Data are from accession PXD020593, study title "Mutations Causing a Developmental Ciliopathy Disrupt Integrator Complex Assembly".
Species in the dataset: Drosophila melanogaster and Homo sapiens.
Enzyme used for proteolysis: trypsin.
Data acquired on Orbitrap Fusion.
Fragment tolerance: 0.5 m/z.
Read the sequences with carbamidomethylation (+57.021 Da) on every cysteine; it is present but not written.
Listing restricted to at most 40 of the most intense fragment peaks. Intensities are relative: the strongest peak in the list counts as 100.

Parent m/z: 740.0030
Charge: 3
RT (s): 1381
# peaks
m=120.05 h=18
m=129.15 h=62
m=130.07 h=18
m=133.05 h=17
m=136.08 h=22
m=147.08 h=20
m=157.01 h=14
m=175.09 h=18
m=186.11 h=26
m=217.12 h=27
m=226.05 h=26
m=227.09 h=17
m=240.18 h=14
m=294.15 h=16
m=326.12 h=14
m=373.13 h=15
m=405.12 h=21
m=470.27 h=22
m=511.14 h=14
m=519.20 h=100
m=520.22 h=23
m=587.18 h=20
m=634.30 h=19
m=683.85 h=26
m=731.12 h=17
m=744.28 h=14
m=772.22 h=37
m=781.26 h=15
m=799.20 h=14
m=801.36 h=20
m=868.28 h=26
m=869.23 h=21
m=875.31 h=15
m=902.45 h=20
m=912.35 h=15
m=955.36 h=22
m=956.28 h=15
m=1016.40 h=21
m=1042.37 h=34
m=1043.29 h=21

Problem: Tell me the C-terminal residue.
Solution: K = lysine.

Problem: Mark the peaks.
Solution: 147.08 y1 +K, 294.15 y2 +F, 519.20 y4 +PQ, 634.30 y5 +D, 781.26 y6 +F, 868.28 y7 +S, 955.36 y8 +S, 1042.37 y9 +S, 186.11 b2 +GK, 511.14 b5 +PEV, 772.22 b7 +TC, 1016.40 b9 +PF, 129.15 y1-18, 405.12 y3-17, 744.28 a7, 120.05 immonium F, 520.22 y4 iso1, 956.28 y8 iso1, 1043.29 y9 iso1

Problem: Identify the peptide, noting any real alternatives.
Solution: GKPEVTCPFCSSSFDPQFK
Est. probability: 99%
Alternative assignments: none in contention